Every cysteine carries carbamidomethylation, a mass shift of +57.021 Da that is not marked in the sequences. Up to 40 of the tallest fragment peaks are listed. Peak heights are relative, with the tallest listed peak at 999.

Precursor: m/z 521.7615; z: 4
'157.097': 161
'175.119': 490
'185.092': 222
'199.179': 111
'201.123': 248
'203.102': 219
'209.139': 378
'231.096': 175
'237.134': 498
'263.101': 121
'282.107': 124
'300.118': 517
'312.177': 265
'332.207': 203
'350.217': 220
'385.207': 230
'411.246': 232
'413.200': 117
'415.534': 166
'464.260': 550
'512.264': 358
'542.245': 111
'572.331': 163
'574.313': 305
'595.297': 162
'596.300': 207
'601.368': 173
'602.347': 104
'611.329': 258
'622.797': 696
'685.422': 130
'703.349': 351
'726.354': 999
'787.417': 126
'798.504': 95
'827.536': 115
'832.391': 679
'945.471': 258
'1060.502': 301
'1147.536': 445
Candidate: HVINFDLPSDIEEYVHR with an M+1 precursor [90%]
Mods: none; Elemental formula: C94H139N25O29; Backbone bonds with an ion: 15 of 16; Measured neutral mass: 2083.017 Da (M+1 peak)
Explained peaks: 157.097 is PS-CO internal, 175.119 is y1, 185.092 is PS internal, 209.139 is a2, 237.134 is b2, 263.101 is FD internal, 282.107 is PSD-H2O internal, 300.118 is PSD internal, 312.177 is y2, 332.207 is b3-H2O, 350.217 is b3, 411.246 is y3, 413.200 is DLPS internal, 415.534 is y10+++, 464.260 is b4, 512.264 is b9++, 542.245 is PSDIE internal, 574.313 is y4, 611.329 is b5, 622.797 is y10++, 703.349 is y5, 726.354 is b6, 832.391 is y6, 945.471 is y7, 1060.502 is y8, 1147.536 is y9

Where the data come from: The sample was obtained from Homo sapiens. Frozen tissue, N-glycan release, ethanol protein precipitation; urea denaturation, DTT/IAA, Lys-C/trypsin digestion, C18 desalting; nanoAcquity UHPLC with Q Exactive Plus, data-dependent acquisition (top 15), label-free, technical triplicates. Digestion enzyme: trypsin. Acquired with HCD fragmentation.